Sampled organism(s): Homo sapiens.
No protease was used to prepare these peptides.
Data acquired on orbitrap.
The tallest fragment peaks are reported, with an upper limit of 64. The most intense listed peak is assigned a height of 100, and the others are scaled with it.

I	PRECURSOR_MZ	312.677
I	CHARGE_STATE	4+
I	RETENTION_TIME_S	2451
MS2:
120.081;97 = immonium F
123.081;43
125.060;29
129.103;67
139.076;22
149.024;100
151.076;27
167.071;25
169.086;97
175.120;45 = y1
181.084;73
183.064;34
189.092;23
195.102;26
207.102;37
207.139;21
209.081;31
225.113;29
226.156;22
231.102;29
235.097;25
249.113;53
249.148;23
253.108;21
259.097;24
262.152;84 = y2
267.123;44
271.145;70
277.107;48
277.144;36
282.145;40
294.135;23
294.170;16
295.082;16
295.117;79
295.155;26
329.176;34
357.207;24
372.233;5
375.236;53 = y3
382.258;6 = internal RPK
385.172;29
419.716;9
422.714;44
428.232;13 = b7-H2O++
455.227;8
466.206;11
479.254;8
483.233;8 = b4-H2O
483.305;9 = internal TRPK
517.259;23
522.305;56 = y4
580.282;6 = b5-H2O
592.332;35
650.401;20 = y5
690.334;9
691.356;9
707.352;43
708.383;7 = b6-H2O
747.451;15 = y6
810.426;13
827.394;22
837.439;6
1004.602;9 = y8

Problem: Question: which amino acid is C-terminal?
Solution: R (arginine).

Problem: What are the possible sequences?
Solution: ENTRPKFLSR (0.99)

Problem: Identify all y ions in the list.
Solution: y1, y2, y3, y4, y5, y6 and y8.